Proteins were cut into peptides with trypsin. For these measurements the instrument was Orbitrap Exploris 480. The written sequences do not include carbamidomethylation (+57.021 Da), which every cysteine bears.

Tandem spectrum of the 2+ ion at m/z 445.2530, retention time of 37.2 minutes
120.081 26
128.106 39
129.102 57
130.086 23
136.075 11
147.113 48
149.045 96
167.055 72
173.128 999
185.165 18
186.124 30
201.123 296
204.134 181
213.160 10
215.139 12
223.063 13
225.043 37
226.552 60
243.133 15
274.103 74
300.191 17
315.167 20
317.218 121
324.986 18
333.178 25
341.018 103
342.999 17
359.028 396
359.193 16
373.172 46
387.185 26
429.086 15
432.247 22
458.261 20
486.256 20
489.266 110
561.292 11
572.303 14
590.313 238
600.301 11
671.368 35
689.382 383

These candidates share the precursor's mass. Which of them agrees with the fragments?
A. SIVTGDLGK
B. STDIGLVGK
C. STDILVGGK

Answer: A, SIVTGDLGK.

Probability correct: 99%
Ion assignments: [(129.102, "y1-18"), (130.086, "y1-17"), (147.113, "y1"), (173.128, "a2"), (185.165, "int(IV-28)"), (186.124, "y2-18"), (201.123, "b2"), (204.134, "y2"), (213.160, "int(IV)"), (274.103, "int(TGD)"), (300.191, "b3"), (317.218, "y3"), (373.172, "int(VTGD)"), (387.185, "int(TGDL)"), (432.247, "y4"), (458.261, "b5"), (489.266, "y5"), (572.303, "y6-18"), (590.313, "y6"), (671.368, "y7-18"), (689.382, "y7")]